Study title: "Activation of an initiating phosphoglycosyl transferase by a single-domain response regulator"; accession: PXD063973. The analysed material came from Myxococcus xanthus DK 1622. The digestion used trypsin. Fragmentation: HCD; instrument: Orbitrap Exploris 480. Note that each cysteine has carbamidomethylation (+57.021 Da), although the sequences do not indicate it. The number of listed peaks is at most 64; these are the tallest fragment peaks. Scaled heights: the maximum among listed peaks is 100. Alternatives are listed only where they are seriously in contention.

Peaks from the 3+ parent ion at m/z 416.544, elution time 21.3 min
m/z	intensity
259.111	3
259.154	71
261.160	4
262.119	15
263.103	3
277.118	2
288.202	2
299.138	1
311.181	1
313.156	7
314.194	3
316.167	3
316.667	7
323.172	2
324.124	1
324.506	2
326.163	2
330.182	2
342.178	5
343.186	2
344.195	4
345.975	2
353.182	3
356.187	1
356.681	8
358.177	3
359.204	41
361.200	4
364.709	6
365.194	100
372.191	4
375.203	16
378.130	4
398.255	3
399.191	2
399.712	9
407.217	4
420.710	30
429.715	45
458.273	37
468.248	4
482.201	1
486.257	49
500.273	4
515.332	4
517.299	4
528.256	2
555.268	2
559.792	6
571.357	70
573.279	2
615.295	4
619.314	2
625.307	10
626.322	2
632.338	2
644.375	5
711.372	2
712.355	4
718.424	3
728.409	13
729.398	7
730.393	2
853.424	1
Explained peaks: {"y3 +WRR": 517.299, "y3^2": 259.154, "y4^2 +D": 316.667, "y5^2 +P": 365.194, "y6^2 +E": 429.715, "y7^2 +I": 486.257, "y7^3": 324.506, "y8^2 +F": 559.792, "b2 +EF": 277.118, "y2-NH3": 314.194, "y3-NH3": 500.273, "y4-NH3": 615.295, "y5-H2O": 711.372, "y5-NH3": 712.355, "y5-H2O^2": 356.187, "y5-NH3^2": 356.681, "y6-H2O^2": 420.710, "b2-H2O": 259.111, "b3-H2O": 372.191, "b8-H2O^2": 528.256, "internal-FI": 261.160, "internal-WR": 343.186, "internal-PDWR": 555.268}
Candidates: {"EFIEPDWRR": "99%"}
PTMs: none; Elemental formula: C57H82N16O16; Theoretical neutral mass: 1246.6095 Da; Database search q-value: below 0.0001; Source protein: L-lysine 2,3-aminomutase (MXAN_4699, Q1D3A8); Position in protein: 26-34; Organism: Myxococcus xanthus; Precursor neutral mass: 1246.610 Da
Probably co-isolated: NFLVPSR [z=2] - b2 262.119, y3 359.204, b3 375.203, y4 458.273, y5 571.357, y6 718.424